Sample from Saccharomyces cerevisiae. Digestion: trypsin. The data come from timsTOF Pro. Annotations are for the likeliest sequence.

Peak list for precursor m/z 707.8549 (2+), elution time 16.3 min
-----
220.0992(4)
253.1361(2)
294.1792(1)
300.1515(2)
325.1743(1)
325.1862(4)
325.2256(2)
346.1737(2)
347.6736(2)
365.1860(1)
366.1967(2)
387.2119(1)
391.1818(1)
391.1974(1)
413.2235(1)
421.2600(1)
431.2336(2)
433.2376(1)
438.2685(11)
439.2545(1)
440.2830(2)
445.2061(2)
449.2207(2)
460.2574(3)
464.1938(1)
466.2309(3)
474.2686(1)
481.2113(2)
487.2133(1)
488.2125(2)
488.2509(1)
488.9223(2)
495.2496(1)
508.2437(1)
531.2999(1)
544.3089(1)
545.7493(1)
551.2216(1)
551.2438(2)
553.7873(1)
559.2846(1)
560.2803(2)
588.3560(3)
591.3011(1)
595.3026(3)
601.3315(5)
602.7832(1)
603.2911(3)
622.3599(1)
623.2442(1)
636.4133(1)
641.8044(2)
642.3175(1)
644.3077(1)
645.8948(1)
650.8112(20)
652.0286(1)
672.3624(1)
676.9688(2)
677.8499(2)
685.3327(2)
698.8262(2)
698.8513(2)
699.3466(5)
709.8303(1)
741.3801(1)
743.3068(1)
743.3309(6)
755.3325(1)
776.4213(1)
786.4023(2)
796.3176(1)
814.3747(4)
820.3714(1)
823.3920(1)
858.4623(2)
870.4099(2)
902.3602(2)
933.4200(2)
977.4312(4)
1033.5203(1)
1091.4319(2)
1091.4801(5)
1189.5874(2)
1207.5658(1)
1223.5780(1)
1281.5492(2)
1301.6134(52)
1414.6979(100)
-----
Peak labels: parent (1414.6979); y11 (1301.6134); b4 (438.2685); y6 (743.3309); parent-NH3(2+) (699.3466); y9 (1091.4801); b5 (601.3315); y7 (814.3747); y8 (977.4312); internal-PLN (325.1862); y4 (466.2309); parent-H2O(2+) (698.8513); b7 (786.4023); y11-H2O(2+) (642.3175); y3 (365.1860); internal-PLNY (488.2509); b6 (672.3624); internal-PLNYA (559.2846); internal-LNY (391.1974); y10(2+) (602.7832)
Peptide: LPLNYANYTSMK
Estimated confidence: 99%
Formula: C64H99N15O19S
Monoisotopic mass: 1413.6962 Da
Explained intensity: 61%
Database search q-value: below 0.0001
Residues whose order the peaks leave open: S10-K12